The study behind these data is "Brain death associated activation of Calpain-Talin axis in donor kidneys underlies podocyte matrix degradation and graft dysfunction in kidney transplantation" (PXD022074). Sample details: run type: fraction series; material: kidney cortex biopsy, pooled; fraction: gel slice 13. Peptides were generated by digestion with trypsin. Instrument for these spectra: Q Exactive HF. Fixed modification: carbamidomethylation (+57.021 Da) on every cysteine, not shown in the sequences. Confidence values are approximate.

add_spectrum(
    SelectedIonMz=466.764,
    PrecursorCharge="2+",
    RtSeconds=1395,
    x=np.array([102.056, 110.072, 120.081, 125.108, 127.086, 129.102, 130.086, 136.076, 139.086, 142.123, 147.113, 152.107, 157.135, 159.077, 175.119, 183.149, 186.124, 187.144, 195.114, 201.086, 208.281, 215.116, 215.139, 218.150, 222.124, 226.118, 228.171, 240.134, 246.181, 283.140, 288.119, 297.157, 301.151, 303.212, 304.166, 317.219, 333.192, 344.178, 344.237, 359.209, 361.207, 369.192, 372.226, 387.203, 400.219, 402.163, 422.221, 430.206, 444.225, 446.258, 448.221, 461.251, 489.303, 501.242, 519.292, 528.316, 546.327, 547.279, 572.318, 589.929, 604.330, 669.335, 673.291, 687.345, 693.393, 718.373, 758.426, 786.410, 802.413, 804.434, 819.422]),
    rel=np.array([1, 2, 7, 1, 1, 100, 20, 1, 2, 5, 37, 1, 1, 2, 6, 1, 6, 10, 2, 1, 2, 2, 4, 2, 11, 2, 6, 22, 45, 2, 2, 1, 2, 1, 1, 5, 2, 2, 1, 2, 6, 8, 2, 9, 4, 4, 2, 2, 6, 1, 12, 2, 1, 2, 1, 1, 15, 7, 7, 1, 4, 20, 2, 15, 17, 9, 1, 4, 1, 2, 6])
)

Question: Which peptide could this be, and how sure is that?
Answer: [Gln->pyro-Glu]-QKFGKDVK
Conf.: 0.99
Alternative assignments: none

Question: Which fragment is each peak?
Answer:
129.102,y(1)-H2O
246.181,y(2)
147.113,y(1)
240.134,b(2)
669.335,b(6)-H2O
130.086,y(1)-NH3
693.393,y(6)
546.327,y(5)
687.345,b(6)
448.221,int(FGKD)
222.124,b(2)-H2O
387.203,b(3)
369.192,b(3)-H2O
572.318,b(5)
120.081,F immonium
361.207,y(3)
444.225,b(4)
186.124,int(GK)
228.171,y(2)-H2O
786.410,b(7)
400.219,int(GKDV)
359.209,a(3)
333.192,int(KFG)
301.151,int(GKD)
344.178,b(6)++
528.316,y(5)-H2O
489.303,y(4)

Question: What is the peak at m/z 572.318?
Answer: Ion b(5) is the peak at m/z 572.318: the first 5 residues (QKFGK), charge 1+.

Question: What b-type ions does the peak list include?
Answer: b2, b3, b4, b5, b6 and b7.

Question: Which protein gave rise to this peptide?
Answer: Prenylcysteine oxidase 1 (PCYOX1, Q9UHG3), residues 55 to 62.